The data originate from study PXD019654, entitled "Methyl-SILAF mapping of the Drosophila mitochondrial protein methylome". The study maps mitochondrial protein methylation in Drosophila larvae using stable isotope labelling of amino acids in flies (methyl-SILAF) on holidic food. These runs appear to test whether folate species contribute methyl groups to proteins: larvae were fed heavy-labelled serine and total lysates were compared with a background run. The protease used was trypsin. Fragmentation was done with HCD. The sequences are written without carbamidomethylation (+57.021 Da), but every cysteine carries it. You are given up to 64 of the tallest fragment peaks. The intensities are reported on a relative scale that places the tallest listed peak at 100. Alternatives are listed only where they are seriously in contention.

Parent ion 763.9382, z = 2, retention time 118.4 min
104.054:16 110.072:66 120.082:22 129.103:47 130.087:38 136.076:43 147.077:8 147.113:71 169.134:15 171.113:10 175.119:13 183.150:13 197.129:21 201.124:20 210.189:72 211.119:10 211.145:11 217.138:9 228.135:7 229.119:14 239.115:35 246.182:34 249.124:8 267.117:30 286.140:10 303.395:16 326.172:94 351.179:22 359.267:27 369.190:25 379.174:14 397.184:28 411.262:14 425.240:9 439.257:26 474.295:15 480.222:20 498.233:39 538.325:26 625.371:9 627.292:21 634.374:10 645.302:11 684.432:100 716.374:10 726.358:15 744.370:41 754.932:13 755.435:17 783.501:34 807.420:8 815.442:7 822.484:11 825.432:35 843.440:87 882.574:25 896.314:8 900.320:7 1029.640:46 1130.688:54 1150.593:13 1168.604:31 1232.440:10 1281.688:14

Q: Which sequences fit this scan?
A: GTTHTFVVPLDLVK
P(correct): 99%

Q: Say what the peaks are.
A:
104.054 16 ?
110.072 66 imm. H
120.082 22 imm. F
129.103 47 y(1)-H2O
130.087 38 y(1)-NH3
136.076 43 ?
147.077 8 ?
147.113 71 y(1)
169.134 15 int VP-CO
171.113 10 ?
175.119 13 ?
183.150 13 int PL-CO
197.129 21 int VP
201.124 20 int LD-CO
210.189 72 ?
211.119 10 int TH-CO
211.145 11 int PL
217.138 9 ?
228.135 7 ?
229.119 14 int LD
239.115 35 int TH
246.182 34 y(2)
249.124 8 int TF
267.117 30 ?
286.140 10 ?
303.395 16 ?
326.172 94 int PLD
351.179 22 ?
359.267 27 y(3)
369.190 25 a(4)
379.174 14 b(4)-H2O
397.184 28 b(4)
411.262 14 ?
425.240 9 int VPLD
439.257 26 int PLDL
474.295 15 y(4)
480.222 20 b(5)-H2O
498.233 39 b(5)
538.325 26 int PLDLV
625.371 9 y(11)-H2O^2
627.292 21 b(6)-H2O
634.374 10 y(11)^2
645.302 11 b(6)
684.432 100 y(6)
716.374 10 a(7)
726.358 15 b(7)-H2O
744.370 41 b(7)
754.932 13 precursor-H2O^2
755.435 17 precursor-H2O^2 13C
783.501 34 y(7)
807.420 8 ?
815.442 7 a(8)
822.484 11 ?
825.432 35 b(8)-H2O
843.440 87 b(8)
882.574 25 y(8)
896.314 8 ?
900.320 7 ?
1029.640 46 y(9)
1130.688 54 y(10)
1150.593 13 b(11)-H2O
1168.604 31 b(11)
1232.440 10 ?
1281.688 14 b(12)

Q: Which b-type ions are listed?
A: b4, b5, b6, b7, b8, b11 and b12.

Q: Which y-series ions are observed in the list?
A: y1, y2, y3, y4, y6, y7, y8, y9, y10 and y11.

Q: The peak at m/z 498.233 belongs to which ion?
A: Ion: b(5). m/z: 498.233. Corresponds to the first 5 residues (GTTHT), charge 1+.